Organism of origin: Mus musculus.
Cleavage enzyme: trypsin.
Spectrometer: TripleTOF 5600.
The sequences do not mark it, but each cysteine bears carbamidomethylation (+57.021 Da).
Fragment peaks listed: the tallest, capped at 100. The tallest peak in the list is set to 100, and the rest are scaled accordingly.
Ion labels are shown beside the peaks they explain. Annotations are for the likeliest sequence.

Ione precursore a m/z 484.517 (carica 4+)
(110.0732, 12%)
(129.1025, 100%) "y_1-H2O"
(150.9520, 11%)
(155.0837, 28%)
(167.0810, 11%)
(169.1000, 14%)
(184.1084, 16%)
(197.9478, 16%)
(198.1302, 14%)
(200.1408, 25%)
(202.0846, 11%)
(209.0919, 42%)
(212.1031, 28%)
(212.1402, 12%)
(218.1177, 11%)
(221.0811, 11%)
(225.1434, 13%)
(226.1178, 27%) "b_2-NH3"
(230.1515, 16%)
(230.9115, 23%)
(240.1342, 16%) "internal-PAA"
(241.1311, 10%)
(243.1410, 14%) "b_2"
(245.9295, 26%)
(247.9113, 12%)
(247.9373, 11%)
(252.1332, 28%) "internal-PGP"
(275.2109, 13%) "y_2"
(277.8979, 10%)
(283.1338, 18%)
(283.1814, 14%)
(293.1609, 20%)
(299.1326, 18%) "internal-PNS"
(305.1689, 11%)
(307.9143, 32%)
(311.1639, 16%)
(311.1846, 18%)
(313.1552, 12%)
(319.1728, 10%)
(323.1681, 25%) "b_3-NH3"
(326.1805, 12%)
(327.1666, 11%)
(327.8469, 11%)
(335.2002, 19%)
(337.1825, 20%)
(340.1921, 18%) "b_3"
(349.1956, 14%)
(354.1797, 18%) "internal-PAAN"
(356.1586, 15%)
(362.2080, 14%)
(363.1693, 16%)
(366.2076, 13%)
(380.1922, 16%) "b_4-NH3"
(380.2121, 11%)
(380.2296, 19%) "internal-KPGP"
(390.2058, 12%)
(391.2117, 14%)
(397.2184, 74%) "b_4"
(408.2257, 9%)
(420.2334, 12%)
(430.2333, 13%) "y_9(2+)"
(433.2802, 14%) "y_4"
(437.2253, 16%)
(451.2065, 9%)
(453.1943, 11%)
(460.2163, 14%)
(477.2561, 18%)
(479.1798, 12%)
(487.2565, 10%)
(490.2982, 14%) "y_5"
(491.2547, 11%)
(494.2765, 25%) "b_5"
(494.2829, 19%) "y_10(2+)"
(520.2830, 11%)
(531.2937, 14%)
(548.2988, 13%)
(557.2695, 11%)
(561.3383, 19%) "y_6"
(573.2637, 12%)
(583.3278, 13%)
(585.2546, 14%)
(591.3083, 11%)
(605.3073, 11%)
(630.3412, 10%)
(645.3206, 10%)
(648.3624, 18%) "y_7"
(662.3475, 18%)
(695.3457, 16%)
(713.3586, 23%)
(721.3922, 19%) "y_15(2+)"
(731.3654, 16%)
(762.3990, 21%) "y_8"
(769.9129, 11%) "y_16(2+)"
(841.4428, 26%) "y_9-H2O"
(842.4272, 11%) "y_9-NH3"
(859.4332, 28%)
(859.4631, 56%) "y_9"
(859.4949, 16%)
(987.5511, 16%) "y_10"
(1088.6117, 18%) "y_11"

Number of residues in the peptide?
It contains 20 residues.

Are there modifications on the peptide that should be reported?
No, there is none to report.

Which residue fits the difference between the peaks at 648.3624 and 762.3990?
The spacing comes out at 114.0366. That corresponds to asparagine (N), residue mass 114.0429.

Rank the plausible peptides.
1) NKPGPPAANTKPNSAGSAKK	confident, 99%

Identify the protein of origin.
Coiled-coil domain-containing protein 13 (Ccdc13, D3YV10), residues 616 to 635.